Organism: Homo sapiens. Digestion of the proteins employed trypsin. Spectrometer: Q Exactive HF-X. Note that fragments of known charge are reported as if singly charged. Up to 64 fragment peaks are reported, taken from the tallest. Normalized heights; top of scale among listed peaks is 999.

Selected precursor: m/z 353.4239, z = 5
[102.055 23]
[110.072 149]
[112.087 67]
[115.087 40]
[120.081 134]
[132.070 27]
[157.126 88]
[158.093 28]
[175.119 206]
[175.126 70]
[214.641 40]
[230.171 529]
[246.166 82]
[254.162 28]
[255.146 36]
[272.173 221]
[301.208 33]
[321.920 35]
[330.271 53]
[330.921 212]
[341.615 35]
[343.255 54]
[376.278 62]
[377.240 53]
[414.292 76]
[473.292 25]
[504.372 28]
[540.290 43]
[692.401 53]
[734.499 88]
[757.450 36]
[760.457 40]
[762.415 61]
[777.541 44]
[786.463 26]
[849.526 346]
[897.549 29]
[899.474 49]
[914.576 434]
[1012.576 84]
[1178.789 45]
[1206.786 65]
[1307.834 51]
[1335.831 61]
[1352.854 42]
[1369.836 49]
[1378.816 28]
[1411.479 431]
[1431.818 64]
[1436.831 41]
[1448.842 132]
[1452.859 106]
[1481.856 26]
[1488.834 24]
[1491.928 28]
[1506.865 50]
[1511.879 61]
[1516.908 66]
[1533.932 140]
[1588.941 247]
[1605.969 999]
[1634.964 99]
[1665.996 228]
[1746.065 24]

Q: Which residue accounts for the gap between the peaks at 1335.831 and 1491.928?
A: The two peaks differ by 156.097; this matches arginine (R), residue mass 156.101.

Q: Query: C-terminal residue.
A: Arginine (R)

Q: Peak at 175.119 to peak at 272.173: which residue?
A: The peaks are 97.054 apart, matching proline (P) with residue mass 97.053.

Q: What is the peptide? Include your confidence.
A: {"(+229.16)-FK(+229.16)DK(+229.16)ERPR": 0.99}

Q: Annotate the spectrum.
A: 230.171: tag ion | 914.576: y5 | 849.526: b3 | 272.173: y2 | 175.119: y1 | 120.081: imm F | 734.499: b2 | 1012.576: y6-NH3 | 112.087: imm R-NH3 | 1206.786: b4 | 1335.831: b5 | 377.240: b1 | 1307.834: a5 | 1369.836: y7-NH3 | 1178.789: a4 | 540.290: y4-NH3 | 214.641: y3^2+ | 255.146: y2-NH3 | 897.549: y5-NH3 | 158.093: y1-NH3 | 254.162: y2-H2O | 1491.928: b6 | 102.055: imm E